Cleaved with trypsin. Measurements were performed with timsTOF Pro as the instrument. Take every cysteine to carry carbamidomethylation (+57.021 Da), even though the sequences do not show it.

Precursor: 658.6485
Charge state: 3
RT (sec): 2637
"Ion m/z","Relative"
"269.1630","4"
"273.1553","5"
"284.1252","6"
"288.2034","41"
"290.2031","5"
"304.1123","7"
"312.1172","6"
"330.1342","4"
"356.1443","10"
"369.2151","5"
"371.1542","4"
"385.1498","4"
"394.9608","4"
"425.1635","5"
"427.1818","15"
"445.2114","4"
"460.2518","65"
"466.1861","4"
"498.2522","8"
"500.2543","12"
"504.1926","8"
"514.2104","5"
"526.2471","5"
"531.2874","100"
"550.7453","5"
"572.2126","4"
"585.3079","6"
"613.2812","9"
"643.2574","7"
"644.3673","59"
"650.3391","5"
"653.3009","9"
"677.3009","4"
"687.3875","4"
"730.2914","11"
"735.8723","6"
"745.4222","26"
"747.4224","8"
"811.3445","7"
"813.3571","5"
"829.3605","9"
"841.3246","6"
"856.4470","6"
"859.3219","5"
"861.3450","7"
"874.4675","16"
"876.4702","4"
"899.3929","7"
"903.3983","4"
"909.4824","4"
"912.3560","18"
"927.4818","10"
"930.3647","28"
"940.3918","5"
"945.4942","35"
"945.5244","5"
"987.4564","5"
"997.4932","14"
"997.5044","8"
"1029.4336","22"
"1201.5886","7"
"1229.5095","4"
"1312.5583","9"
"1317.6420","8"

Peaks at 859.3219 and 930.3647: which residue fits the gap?
Here the gap is 71.0428, a match for alanine (A) with its residue mass of 71.0371.

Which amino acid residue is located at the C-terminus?
Arginine, i.e. R.

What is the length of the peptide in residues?
19 residues long.

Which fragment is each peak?
288.2034 y2 +LR; 460.2518 y4 +GD; 531.2874 y5 +A; 644.3673 y6 +L; 745.4222 y7 +T; 874.4675 y8 +E; 945.4942 y9 +A; 735.8723 y14++; 504.1926 b5; 730.2914 b7 +PE; 859.3219 b8 +E; 930.3647 b9 +A; 1029.4336 b10 +V; 1229.5095 b12 +AE; 856.4470 y8-H2O; 927.4818 y9-H2O; 841.3246 b8-H2O; 912.3560 b9-H2O; 1312.5583 b13-H2O; 304.1123 int(SES); 356.1443 int(PEE); 427.1818 int(PEEA); 526.2471 int(PEEAV)

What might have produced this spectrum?
AESESPEEAVAETLAGDLR
Reliability: 0.99